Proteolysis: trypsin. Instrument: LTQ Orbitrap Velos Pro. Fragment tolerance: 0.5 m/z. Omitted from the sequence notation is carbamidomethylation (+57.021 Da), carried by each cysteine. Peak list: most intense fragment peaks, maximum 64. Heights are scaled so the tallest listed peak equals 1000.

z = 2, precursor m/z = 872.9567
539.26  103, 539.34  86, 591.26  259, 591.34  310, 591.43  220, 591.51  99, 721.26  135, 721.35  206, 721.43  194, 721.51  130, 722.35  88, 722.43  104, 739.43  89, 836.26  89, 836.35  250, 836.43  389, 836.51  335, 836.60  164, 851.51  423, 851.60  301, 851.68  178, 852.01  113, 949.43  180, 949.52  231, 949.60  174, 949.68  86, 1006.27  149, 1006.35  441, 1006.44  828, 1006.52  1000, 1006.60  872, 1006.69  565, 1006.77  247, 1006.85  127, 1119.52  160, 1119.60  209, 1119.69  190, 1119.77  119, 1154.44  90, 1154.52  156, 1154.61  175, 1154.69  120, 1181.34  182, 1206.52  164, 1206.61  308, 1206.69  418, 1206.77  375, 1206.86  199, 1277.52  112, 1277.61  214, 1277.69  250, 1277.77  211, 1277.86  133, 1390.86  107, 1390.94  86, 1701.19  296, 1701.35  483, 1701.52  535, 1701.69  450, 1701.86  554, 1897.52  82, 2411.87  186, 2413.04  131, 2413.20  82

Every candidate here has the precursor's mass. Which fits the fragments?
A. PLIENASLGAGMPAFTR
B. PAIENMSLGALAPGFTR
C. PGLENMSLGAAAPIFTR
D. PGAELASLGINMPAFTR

D = PGAELASLGINMPAFTR.

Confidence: 0.99
Annotated peaks: 591.34 = y5; 836.43 = y7 +NM; 949.52 = y8 +I; 1006.52 = y9 +G; 1119.60 = y10 +L; 1206.69 = y11 +S; 1277.69 = y12 +A; 1390.86 = y13 +L; 539.26 = b6; 739.43 = b8 +SL; 1154.61 = b12; 721.35 = b8-H2O